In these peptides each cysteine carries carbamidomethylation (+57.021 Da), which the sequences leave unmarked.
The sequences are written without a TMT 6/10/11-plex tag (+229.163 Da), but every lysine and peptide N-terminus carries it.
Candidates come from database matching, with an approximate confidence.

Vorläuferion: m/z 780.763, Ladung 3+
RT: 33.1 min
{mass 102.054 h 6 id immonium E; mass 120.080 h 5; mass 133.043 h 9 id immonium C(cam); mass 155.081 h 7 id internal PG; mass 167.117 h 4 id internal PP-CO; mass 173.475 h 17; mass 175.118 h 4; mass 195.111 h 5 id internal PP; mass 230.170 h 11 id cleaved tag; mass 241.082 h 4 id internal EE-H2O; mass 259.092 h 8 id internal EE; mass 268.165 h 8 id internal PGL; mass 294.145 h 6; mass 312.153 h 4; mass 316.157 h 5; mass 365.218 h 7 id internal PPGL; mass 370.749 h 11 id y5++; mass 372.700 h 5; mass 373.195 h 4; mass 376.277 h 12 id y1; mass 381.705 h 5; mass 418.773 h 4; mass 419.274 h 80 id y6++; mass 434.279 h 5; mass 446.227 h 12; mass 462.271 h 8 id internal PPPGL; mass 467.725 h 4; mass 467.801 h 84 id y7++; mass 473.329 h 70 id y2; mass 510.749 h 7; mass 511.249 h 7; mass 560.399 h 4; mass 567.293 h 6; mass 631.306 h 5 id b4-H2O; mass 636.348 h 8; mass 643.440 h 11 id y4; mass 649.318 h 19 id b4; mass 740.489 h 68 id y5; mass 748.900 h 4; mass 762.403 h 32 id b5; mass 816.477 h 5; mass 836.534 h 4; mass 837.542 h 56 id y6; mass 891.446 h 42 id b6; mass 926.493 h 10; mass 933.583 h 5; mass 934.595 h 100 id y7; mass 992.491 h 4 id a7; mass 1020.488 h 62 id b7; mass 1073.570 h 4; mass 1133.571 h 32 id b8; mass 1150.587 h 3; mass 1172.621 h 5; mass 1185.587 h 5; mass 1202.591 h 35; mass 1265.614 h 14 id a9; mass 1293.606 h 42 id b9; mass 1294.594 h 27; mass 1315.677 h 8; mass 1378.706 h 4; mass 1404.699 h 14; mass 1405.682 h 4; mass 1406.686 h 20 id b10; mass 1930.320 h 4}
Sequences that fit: {"GCTTLEELCIPPPGLPK": 0.99}
Mods: only the fixed ones | Chemical formula: C98[13C]8H176N22[15N]2O30S2 | Calculated mass: 2339.2635 Da | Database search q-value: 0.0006 | Neutral mass: 2339.267 Da

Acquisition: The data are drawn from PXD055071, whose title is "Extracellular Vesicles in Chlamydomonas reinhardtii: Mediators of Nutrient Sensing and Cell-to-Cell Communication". The biological source of the sample is Chlamydomonas reinhardtii. Sample conditions: material: extracellular vesicles from culture medium. Digested with trypsin. MS2 spectra: HCD, acquired on Orbitrap Fusion.